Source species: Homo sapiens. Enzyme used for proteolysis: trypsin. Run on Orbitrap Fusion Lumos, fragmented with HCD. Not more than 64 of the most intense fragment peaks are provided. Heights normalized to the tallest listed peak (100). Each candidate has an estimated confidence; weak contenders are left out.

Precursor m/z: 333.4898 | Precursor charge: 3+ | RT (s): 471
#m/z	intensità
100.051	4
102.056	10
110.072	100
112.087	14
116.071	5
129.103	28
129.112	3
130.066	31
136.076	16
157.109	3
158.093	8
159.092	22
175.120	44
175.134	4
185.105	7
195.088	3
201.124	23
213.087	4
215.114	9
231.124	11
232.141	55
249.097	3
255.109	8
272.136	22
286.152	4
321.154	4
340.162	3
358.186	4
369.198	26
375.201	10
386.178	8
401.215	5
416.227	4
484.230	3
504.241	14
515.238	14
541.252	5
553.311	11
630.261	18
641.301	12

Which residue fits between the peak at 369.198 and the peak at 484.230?
Measured gap 115.032 versus residue mass 115.027: a match to aspartate (D).

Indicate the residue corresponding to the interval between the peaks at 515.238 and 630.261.
For a gap of 115.023, the match is aspartate (D), with residue mass 115.027.

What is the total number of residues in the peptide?
Residue count: 8.

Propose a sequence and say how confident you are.
RDWGDHGR
How sure: confident, 99%
Alternatives: -

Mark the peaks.
110.072 is imm. H; 232.141 is y2; 175.120 is y1; 369.198 is y3; 272.136 is b2; 159.092 is imm. W; 630.261 is b5; 112.087 is imm. R-NH3; 515.238 is b4; 215.114 is y2-NH3; 255.109 is b2-NH3; 158.093 is y1-NH3; 185.105 is y3++; 541.252 is y5; 484.230 is y4; 157.109 is y1-H2O; 195.088 is internal-HG; 129.112 is a1

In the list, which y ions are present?
y1, y2, y3, y4 and y5.

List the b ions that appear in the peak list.
b2, b4 and b5.

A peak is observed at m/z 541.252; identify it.
Ion: y5. m/z: 541.252. Corresponds to the last 5 residues (GDHGR), charge 1+.